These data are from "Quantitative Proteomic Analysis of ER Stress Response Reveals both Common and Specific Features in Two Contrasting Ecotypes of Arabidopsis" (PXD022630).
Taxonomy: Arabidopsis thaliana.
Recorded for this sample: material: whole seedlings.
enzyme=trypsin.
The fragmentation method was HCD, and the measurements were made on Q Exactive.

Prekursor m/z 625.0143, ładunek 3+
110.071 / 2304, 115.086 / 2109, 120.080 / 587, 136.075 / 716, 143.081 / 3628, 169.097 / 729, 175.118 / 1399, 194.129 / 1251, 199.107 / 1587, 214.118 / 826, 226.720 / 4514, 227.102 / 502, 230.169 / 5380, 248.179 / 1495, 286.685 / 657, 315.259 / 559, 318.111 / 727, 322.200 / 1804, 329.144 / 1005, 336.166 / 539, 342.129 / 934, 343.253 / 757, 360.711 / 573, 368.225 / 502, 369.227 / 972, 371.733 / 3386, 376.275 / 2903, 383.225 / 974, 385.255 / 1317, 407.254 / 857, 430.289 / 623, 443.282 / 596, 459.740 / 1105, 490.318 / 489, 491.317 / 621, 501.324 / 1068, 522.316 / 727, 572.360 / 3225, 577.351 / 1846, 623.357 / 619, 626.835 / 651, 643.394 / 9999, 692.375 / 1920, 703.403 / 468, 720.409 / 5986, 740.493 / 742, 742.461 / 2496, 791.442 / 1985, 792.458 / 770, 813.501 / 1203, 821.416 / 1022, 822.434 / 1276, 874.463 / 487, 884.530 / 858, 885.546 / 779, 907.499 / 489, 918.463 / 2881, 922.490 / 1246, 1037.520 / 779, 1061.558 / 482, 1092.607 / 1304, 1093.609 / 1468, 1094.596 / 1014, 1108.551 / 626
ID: [TMT6plex]-TVAAAVAAAPEN[Deamidated]SNK[TMT6plex]
Certainty: high
Also possible: nothing close
Precursor error: -7.9 ppm
Explained intensity: 41%
Backbone bonds with an ion: 13 of 14
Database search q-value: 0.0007
Neutral mass: 1872.021 Da
Explained peaks:
m/z 214.118: int(AAA)
m/z 230.169: cleaved tag
m/z 342.129: int(PEN[Deamidated])
m/z 376.275: y_1
m/z 430.289: b_2
m/z 459.740: y_6(2+)
m/z 490.318: y_2
m/z 501.324: b_3
m/z 572.360: b_4
m/z 577.351: y_3
m/z 643.394: b_5
m/z 692.375: y_4
m/z 742.461: b_6
m/z 813.501: b_7
m/z 821.416: y_5
m/z 884.530: b_8
m/z 885.546: b_8 iso1
m/z 918.463: y_6